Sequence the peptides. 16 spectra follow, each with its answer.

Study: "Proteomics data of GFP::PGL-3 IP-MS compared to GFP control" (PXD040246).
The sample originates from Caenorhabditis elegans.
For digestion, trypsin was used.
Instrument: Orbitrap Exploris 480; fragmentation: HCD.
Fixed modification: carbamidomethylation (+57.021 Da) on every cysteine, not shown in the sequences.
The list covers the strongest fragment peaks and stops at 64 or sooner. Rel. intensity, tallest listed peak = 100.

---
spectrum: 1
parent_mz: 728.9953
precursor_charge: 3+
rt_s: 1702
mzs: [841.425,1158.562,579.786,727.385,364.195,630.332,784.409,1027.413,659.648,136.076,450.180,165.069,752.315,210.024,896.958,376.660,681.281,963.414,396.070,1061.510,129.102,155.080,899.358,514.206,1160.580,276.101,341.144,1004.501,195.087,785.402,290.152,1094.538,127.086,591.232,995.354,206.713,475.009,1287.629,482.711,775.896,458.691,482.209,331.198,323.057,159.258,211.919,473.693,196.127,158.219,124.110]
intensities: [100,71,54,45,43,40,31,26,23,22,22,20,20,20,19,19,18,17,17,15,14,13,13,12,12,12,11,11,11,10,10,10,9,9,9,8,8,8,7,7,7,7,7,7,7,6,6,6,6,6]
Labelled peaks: {"int(GP-CO)": 127.09, "Imm-Y": 136.08, "int(GP)": 155.08, "b2": 195.09, "int(M[Oxidation]Q)": 276.10, "b8^2": 341.14, "y7^2": 364.20, "b9^2": 376.66, "b10^2": 450.18, "b11^2": 514.21, "y12^2": 579.79, "y6": 630.33, "b8": 681.28, "y7": 727.39, "b9": 752.32, "y8": 784.41, "y9": 841.43, "b10": 899.36, "b11-CH4SO": 963.41, "y10": 1004.50, "b11": 1027.41, "y11": 1061.51, "y12": 1158.56}
Assignment: GHGGPGM[Oxidation]AAM[Oxidation]QPGYGGPPGGRPF, 0.99
Elemental formula: C94H137N29O28S2 | Monoisotopic mass: 2183.9629 Da | Backbone bonds with an ion: 11 of 22 | Neutral mass: 2183.964 Da | Order not shown by the fragments: G1-H2, G3-A8, P18-F23

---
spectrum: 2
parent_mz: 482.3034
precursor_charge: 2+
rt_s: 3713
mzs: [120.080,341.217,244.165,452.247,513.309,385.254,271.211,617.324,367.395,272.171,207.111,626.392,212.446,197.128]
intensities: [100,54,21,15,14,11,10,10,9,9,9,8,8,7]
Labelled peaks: {"a2": 197.13, "b2-H2O": 207.11, "y2": 272.17, "y3": 385.25, "y4": 513.31, "y5": 626.39}
Assignment: [Gln->pyro-Glu]-QLLLQLPR, 0.99
Elemental formula: C45H78N12O11 | Monoisotopic mass: 962.5913 Da | Backbone bonds with an ion: 4 of 7 | Neutral mass: 962.592 Da | Order not shown by the fragments: Q1-L3, P7-R8

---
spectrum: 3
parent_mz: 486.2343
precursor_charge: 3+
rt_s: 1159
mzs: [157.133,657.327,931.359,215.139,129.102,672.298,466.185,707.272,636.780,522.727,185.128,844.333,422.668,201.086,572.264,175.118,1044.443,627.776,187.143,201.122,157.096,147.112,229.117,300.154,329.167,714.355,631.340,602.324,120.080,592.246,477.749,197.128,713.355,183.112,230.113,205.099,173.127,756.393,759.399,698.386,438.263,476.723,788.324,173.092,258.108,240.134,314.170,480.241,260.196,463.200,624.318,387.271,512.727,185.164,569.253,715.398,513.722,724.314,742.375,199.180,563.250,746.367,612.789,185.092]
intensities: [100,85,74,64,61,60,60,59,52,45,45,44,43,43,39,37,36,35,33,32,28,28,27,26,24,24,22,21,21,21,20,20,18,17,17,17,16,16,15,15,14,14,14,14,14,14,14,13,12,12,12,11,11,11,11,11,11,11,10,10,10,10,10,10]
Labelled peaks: {"a2": 157.13, "int(AE-CO)": 173.09, "int(LS-CO)": 173.13, "y1": 175.12, "int(LS-H2O)": 183.11, "b2": 185.13, "int(AE)": 201.09, "int(LS)": 201.12, "int(EV)": 229.12, "int(EQ-CO)": 230.11, "int(EQ)": 258.11, "int(AEV)": 300.15, "b3": 314.17, "y6^2": 422.67, "y3": 463.20, "y7^2": 466.19, "y8-H2O^2": 513.72, "y8^2": 522.73, "y9-H2O^2": 563.25, "y9^2": 572.26, "y4": 592.25, "y10-H2O^2": 627.78, "y10^2": 636.78, "y11^2": 672.30, "y5": 707.27, "y6": 844.33, "y7": 931.36, "y8": 1044.44}
Assignment: LAEVLSHDEQCR, 0.99
Elemental formula: C59H97N19O22S | Monoisotopic mass: 1455.6776 Da | Backbone bonds with an ion: 10 of 11 | Neutral mass: 1455.681 Da | Order not shown by the fragments: Q10-C11

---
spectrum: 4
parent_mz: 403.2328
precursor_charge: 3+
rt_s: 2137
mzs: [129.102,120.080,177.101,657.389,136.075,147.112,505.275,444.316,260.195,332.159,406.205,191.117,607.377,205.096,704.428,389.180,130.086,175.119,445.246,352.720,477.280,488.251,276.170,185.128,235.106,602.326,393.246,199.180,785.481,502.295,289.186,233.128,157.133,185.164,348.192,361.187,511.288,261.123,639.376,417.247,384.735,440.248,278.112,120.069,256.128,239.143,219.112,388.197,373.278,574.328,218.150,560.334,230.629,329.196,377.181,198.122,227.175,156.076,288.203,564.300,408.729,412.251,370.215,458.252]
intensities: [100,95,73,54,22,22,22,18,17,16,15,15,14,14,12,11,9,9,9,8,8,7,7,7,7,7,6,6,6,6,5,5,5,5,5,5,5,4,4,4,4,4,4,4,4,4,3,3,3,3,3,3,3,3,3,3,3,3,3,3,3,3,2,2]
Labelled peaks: {"Imm-F": 120.08, "y1-H2O": 129.10, "y1-NH3": 130.09, "y1": 147.11, "int(AL-CO)": 157.13, "a2": 177.10, "int(AL)": 185.13, "int(FA-CO)": 191.12, "b2": 205.10, "y2": 218.15, "int(FA)": 219.11, "int(PSA)": 256.13, "int(FK)": 276.17, "y3": 289.19, "y7^2": 329.20, "y8-NH3^2": 384.74, "y8^2": 393.25, "int(PSALA)": 440.25, "y10^2": 502.30, "int(PSALAA)": 511.29, "y6": 560.33, "y7-H2O": 639.38, "y7": 657.39, "y8": 785.48}
Assignment: GFAFKPSALAAK, 0.99
Elemental formula: C58H90N14O14 | Monoisotopic mass: 1206.6761 Da | Backbone bonds with an ion: 7 of 11 | Neutral mass: 1206.677 Da | Order not shown by the fragments: G1-F2, A3-F4, S7-L9

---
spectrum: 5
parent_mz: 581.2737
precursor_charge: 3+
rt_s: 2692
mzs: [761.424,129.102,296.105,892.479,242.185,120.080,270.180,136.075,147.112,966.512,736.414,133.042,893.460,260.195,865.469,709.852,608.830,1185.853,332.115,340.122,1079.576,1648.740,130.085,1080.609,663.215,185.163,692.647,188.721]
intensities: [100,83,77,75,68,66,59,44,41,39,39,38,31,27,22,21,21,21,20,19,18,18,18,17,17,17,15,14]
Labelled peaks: {"Imm-F": 120.08, "y1-H2O": 129.10, "y1-NH3": 130.09, "a1": 133.04, "Imm-Y": 136.08, "y1": 147.11, "y2-H2O": 242.19, "y2": 260.20, "a2": 296.11, "b5^2": 332.12, "int(SDH)": 340.12, "y10^2": 608.83, "b5": 663.22, "y12^2": 709.85, "y6": 736.41, "y7": 865.47, "y8": 966.51}
Assignment: CYSDHLTEFTEVLK, 0.99
Elemental formula: C77H116N18O26S | Monoisotopic mass: 1740.8029 Da | Backbone bonds with an ion: 8 of 13 | Neutral mass: 1740.799 Da | Order not shown by the fragments: C1-Y2, S3-D4, F9-V12

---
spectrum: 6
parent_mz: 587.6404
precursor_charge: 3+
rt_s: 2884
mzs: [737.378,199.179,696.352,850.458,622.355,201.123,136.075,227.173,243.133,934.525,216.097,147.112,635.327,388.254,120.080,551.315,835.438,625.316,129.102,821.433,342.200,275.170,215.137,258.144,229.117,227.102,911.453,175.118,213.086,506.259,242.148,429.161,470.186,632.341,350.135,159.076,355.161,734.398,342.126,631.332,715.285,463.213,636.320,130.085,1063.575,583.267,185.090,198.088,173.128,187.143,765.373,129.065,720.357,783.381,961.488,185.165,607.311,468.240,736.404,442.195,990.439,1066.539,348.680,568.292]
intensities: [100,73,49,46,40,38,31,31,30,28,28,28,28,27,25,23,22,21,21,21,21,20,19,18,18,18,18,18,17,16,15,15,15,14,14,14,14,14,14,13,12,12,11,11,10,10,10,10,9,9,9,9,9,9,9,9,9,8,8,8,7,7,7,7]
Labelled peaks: {"int(GA)": 129.07, "y1-H2O": 129.10, "y1-NH3": 130.09, "Imm-Y": 136.08, "y1": 147.11, "int(AS)": 159.08, "int(DP-CO)": 185.09, "int(SQ-H2O)": 198.09, "a2": 199.18, "int(LD-CO)": 201.12, "int(DP)": 213.09, "int(SQ)": 216.10, "int(PE)": 227.10, "b2": 227.17, "int(LD)": 229.12, "int(QI)": 242.15, "y2-NH3": 258.14, "y2": 275.17, "int(DPE)": 342.13, "b3": 342.20, "int(DAY)": 350.14, "int(PEGA)": 355.16, "y3": 388.25, "int(IDAY)": 463.21, "y4": 551.32, "b5": 568.29, "b6-H2O": 607.31, "y5": 622.36, "b6": 625.32, "b7": 696.35, "y6-NH3": 720.36, "y6": 737.38, "b8-H2O": 765.37, "b8": 783.38, "y7": 850.46, "y8-NH3": 961.49}
Assignment: LLDPEGASQIDAYLQK, 0.99
Elemental formula: C78H125N19O27 | Monoisotopic mass: 1759.8992 Da | Backbone bonds with an ion: 13 of 15 | Neutral mass: 1759.899 Da | Order not shown by the fragments: P4-E5

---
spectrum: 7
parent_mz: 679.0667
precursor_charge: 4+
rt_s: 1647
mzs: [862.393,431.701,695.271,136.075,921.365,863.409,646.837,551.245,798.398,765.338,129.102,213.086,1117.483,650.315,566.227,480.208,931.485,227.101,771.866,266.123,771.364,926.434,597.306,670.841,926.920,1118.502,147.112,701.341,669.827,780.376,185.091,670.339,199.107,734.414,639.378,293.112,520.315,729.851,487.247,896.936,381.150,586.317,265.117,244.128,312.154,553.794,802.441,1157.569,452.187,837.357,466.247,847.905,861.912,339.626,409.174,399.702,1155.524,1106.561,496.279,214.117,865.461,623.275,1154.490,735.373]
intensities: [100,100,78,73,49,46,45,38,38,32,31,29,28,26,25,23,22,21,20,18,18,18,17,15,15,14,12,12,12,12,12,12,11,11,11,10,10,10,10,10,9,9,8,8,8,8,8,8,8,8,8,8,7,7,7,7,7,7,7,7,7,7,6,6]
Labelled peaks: {"y1-H2O": 129.10, "Imm-Y": 136.08, "y1": 147.11, "int(PD-CO)": 185.09, "int(EP-CO)": 199.11, "int(PD)": 213.09, "int(NV)": 214.12, "int(EP)": 227.10, "y2-H2O": 244.13, "int(TY)": 265.12, "b2": 266.12, "int(YE)": 293.11, "int(PDV)": 312.15, "b6-NH3^2": 339.63, "b3": 381.15, "y8-CH4SO^2": 399.70, "y3": 409.17, "y8^2": 431.70, "b4": 452.19, "y4": 480.21, "y5-CH4SO": 487.25, "y5": 551.25, "b5": 566.23, "y6-CH4SO": 586.32, "int(PVKNVT)": 639.38, "y6": 650.32, "b6": 695.27, "y7-CH4SO": 701.34, "b13^2": 729.85, "y7": 765.34, "b14-H2O^2": 771.36, "b14-NH3^2": 771.87, "b14^2": 780.38, "y8-CH4SO": 798.40, "b15^2": 861.91, "y8": 862.39, "y16^2": 896.94, "b8": 921.37, "b16^2": 926.43, "b10": 1117.48, "y10": 1154.49}
Assignment: HQDANEPEPVKNVTYEPDVAAM[Oxidation]DK, 0.99
Elemental formula: C115H177N31O43S | Monoisotopic mass: 2712.2337 Da | Backbone bonds with an ion: 17 of 23 | Neutral mass: 2712.238 Da | Order not shown by the fragments: H1-Q2, P7-E8, P9-V10, K11-V13, M22-D23

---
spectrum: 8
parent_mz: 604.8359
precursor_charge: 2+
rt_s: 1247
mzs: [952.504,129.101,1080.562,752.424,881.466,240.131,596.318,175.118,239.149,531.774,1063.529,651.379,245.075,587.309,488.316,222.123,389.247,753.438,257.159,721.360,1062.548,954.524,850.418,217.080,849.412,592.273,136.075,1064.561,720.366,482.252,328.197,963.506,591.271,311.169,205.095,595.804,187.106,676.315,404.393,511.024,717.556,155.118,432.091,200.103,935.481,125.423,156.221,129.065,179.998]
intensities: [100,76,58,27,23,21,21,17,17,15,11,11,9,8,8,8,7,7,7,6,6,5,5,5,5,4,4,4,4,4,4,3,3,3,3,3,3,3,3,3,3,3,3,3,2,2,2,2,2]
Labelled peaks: {"Imm-Y": 136.08, "y1": 175.12, "int(QA)": 200.10, "b2-H2O": 239.15, "b2-NH3": 240.13, "b2": 257.16, "b3-NH3": 311.17, "b3": 328.20, "y3": 389.25, "y4": 488.32, "y9-H2O^2": 531.77, "prec-NH3^2": 596.32, "y5": 651.38, "y6": 752.42, "y7": 881.47, "y8-NH3": 935.48, "y8": 952.50, "y9-H2O": 1062.55, "y9-NH3": 1063.53, "y9": 1080.56}
Assignment: KQAETYVTLR, 0.99
Elemental formula: C53H89N15O17 | Monoisotopic mass: 1207.6561 Da | Backbone bonds with an ion: 8 of 9 | Neutral mass: 1207.657 Da | Order not shown by the fragments: T8-L9

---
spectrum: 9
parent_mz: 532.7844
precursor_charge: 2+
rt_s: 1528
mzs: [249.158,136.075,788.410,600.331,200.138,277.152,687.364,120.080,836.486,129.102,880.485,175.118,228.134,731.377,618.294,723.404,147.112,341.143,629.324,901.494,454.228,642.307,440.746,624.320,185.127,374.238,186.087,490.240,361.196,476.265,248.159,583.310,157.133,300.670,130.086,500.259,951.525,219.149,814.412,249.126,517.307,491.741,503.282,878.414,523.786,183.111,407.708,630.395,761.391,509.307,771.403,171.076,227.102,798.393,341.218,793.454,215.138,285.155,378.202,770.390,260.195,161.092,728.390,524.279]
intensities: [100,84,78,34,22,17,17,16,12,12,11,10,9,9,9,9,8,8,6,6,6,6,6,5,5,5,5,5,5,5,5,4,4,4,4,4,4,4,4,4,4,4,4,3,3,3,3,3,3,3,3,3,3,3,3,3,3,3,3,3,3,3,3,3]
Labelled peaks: {"y1-H2O": 129.10, "y1-NH3": 130.09, "Imm-Y": 136.08, "y1": 147.11, "int(NL-CO)": 200.14, "int(IT)": 215.14, "int(PE)": 227.10, "int(NL)": 228.13, "a2": 249.16, "y2": 260.20, "b2": 277.15, "y5^2": 300.67, "int(PEN)": 341.14, "y3": 374.24, "b3": 378.20, "int(PENL)": 454.23, "y4": 503.28, "y5-NH3": 583.31, "y5": 600.33, "y6": 687.36, "y7": 788.41, "y8": 901.49}
Assignment: YITSPENLK, 0.99
Elemental formula: C48H77N11O16 | Monoisotopic mass: 1063.5550 Da | Backbone bonds with an ion: 8 of 8 | Neutral mass: 1063.554 Da | Order not shown by the fragments: none

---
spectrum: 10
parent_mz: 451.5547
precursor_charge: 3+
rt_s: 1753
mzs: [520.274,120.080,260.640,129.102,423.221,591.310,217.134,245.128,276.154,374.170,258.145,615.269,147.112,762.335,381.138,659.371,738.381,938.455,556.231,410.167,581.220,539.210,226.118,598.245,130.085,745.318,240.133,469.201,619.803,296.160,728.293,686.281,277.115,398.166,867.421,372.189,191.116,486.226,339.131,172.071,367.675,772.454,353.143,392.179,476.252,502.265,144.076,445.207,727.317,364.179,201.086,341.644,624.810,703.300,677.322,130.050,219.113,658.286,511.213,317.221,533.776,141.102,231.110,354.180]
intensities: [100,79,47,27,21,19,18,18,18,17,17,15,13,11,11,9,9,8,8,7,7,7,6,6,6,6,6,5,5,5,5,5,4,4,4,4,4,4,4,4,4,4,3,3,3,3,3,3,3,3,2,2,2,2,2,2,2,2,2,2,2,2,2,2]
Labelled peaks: {"Imm-F": 120.08, "y1-H2O": 129.10, "y1-NH3": 130.09, "a2": 144.08, "y1": 147.11, "b2": 172.07, "int(FA-CO)": 191.12, "int(AE)": 201.09, "int(PF-CO)": 217.13, "int(FA)": 219.11, "int(PF)": 245.13, "y2-H2O": 258.15, "y4^2": 260.64, "y2": 276.15, "int(EF)": 277.12, "y5^2": 296.16, "int(GDKA)": 372.19, "int(PFE)": 374.17, "b4-NH3": 398.17, "y3": 423.22, "int(EFAP)": 445.21, "b5-NH3": 469.20, "b5": 486.23, "y4-H2O": 502.27, "y4": 520.27, "y9^2": 533.78, "y5": 591.31, "b6-NH3": 598.25, "b6": 615.27, "y11^2": 619.80, "y6": 738.38, "b7-NH3": 745.32, "b7": 762.34, "y7": 867.42, "y8": 938.46}
Assignment: NGDKAEFAPFEK, 0.99
Elemental formula: C61H89N15O20 | Monoisotopic mass: 1351.6408 Da | Backbone bonds with an ion: 11 of 11 | Neutral mass: 1351.642 Da | Order not shown by the fragments: none

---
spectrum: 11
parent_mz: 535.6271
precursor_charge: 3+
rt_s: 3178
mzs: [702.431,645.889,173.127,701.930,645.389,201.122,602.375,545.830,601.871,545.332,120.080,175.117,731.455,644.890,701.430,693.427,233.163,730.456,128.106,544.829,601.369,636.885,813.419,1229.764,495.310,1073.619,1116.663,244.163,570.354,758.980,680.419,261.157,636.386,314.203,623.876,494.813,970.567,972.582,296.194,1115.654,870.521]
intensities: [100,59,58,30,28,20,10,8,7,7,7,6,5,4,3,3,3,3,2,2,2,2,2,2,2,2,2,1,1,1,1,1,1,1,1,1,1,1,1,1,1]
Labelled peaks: {"Imm-F": 120.08, "a2": 233.16, "y2": 244.16, "b2": 261.16, "y5": 570.35, "y8": 870.52}
Assignment: IFETPFATQVLNPK, 0.90
Elemental formula: C76H117N17O21 | Monoisotopic mass: 1603.8610 Da | Backbone bonds with an ion: 4 of 13 | Neutral mass: 1603.859 Da | Order not shown by the fragments: I1-F2, E3-F6, A7-Q9, V10-N12, P13-K14

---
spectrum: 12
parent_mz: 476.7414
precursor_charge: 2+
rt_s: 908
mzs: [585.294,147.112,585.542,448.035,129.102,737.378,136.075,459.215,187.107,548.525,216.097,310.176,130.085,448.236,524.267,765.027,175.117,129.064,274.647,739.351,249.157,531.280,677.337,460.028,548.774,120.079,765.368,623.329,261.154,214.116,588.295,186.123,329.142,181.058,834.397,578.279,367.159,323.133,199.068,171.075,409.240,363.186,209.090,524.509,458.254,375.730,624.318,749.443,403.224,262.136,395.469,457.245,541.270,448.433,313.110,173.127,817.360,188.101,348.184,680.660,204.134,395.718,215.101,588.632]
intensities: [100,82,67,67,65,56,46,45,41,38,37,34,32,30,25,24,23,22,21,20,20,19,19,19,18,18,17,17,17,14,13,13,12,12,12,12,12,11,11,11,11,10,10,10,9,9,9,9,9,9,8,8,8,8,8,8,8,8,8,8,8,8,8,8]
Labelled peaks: {"y1-H2O": 129.10, "y1-NH3": 130.09, "Imm-Y": 136.08, "y1": 147.11, "a2": 188.10, "b2-NH3": 199.07, "b2": 216.10, "y2": 310.18, "b3-NH3": 313.11, "int(NVD)": 329.14, "y3": 409.24, "y4": 524.27, "y5": 623.33, "y6": 737.38, "y7-NH3": 834.40}
Assignment: TNNVDVYK, 0.99
Elemental formula: C41H65N11O15 | Monoisotopic mass: 951.4662 Da | Backbone bonds with an ion: 6 of 7 | Neutral mass: 951.468 Da | Order not shown by the fragments: T1-N2

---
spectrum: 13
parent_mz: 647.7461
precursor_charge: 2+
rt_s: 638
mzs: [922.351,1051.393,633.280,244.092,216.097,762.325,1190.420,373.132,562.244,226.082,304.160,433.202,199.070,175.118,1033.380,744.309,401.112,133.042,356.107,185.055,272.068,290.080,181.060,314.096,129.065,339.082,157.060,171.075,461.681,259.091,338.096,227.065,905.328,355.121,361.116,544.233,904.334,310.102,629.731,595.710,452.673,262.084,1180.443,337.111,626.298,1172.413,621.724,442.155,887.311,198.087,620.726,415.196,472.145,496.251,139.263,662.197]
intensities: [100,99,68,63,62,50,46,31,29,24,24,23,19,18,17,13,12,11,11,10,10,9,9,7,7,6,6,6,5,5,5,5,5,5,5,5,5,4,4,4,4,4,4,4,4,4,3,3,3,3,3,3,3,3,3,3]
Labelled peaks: {"Imm-C(cam)": 133.04, "y1": 175.12, "a2": 216.10, "b2-H2O": 226.08, "b2-NH3": 227.07, "b2": 244.09, "int(EE)": 259.09, "int(EC-CO)": 262.08, "int(EC-H2O)": 272.07, "int(EC)": 290.08, "y2": 304.16, "b3-H2O": 355.12, "b3-NH3": 356.11, "int(CEA)": 361.12, "b3": 373.13, "y3-H2O": 415.20, "y3": 433.20, "y7-H2O^2": 452.67, "y7^2": 461.68, "y4-H2O": 544.23, "y4": 562.24, "y5": 633.28, "y6-H2O": 744.31, "y6": 762.33, "y7-H2O": 904.33, "y7-NH3": 905.33, "y7": 922.35, "y8-H2O": 1033.38, "y8": 1051.39, "y9": 1180.44}
Assignment: NEECEAEEER, 0.99
Elemental formula: C48H75N15O25S | Monoisotopic mass: 1293.4779 Da | Backbone bonds with an ion: 9 of 9 | Neutral mass: 1293.478 Da | Order not shown by the fragments: none

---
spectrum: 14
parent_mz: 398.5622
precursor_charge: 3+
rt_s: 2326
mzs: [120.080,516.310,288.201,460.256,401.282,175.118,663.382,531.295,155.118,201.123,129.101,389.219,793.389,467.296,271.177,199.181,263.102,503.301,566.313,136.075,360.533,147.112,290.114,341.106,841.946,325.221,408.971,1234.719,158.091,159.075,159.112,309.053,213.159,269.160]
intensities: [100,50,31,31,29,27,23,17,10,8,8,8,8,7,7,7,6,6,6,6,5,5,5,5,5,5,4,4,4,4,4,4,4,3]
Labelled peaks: {"Imm-F": 120.08, "y1-NH3": 158.09, "y1": 175.12, "int(FD)": 263.10, "y2-NH3": 271.18, "y2": 288.20, "int(M[Oxidation]AA)": 290.11, "b3-CH4SO": 325.22, "b3": 389.22, "y3": 401.28, "b4": 460.26, "b5-CH4SO": 467.30, "a5": 503.30, "y4": 516.31, "b5": 531.30, "y5": 663.38, "b7": 793.39}
Assignment: KIM[Oxidation]AAFDIIR, 0.99
Elemental formula: C54H92N14O14S | Monoisotopic mass: 1192.6638 Da | Backbone bonds with an ion: 7 of 9 | Neutral mass: 1192.665 Da | Order not shown by the fragments: K1-M3

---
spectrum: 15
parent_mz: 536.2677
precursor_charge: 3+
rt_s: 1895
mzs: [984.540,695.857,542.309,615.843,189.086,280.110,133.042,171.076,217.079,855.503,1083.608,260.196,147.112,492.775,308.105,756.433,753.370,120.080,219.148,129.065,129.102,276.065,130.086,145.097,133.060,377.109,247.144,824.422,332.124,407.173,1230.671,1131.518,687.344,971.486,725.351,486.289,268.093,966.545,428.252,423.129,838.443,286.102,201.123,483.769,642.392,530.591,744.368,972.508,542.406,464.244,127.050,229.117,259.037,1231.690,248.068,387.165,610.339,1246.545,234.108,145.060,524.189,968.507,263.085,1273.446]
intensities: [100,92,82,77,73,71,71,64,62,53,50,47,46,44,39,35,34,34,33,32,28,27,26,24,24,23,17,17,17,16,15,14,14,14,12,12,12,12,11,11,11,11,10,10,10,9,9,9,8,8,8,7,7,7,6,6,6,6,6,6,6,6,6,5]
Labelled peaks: {"Imm-F": 120.08, "y1-H2O": 129.10, "y1-NH3": 130.09, "Imm-C(cam)": 133.04, "y1": 147.11, "a2": 189.09, "int(VE-CO)": 201.12, "b2": 217.08, "int(FV-CO)": 219.15, "int(VE)": 229.12, "int(FV)": 247.14, "int(DC-CO)": 248.07, "y2": 260.20, "int(DC)": 276.07, "int(CF-CO)": 280.11, "int(CF)": 308.11, "b3": 377.11, "int(CFV)": 407.17, "int(DCF)": 423.13, "y7^2": 428.25, "y11^3": 464.24, "y8-H2O^2": 483.77, "y4": 486.29, "y8^2": 492.78, "prec-NH3^3": 530.59, "y9^2": 542.31, "y10^2": 615.84, "y5": 642.39, "y11-NH3^2": 687.34, "y11^2": 695.86, "y12-H2O^2": 744.37, "y12^2": 753.37, "y6": 756.43, "y7": 855.50, "y8-H2O": 966.55, "y8": 984.54, "y9": 1083.61, "y10": 1230.67}
Assignment: TDCFVEVNRPEIK, 0.99
Elemental formula: C69H111N19O23S | Monoisotopic mass: 1605.7821 Da | Backbone bonds with an ion: 11 of 12 | Neutral mass: 1605.781 Da | Order not shown by the fragments: P10-E11

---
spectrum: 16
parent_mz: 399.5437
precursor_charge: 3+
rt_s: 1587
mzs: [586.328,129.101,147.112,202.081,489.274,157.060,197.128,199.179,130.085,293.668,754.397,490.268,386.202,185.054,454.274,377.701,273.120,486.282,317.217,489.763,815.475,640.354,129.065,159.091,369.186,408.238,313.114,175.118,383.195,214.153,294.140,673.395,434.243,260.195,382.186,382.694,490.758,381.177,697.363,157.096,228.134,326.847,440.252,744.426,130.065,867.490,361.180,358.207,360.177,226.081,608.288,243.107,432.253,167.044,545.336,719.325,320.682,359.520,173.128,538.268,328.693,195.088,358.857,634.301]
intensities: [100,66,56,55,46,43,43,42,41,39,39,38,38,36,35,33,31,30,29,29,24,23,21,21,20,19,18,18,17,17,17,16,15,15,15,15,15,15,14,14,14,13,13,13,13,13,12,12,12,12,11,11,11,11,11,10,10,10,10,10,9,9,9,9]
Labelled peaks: {"y1-H2O": 129.10, "y1-NH3": 130.09, "y1": 147.11, "Imm-W": 159.09, "b2-NH3": 185.05, "b2": 202.08, "y2": 260.20, "b3-NH3": 313.11, "y3": 317.22, "y5^2": 320.68, "y6-NH3^2": 369.19, "y6^2": 377.70, "y7^2": 434.24, "y4": 454.27, "y8-NH3^2": 489.76, "y5": 640.35, "y6": 754.40, "y7": 867.49}
Assignment: SNQINWHGIK, 0.99
Elemental formula: C53H81N17O15 | Monoisotopic mass: 1195.6098 Da | Backbone bonds with an ion: 8 of 9 | Neutral mass: 1195.609 Da | Order not shown by the fragments: S1-N2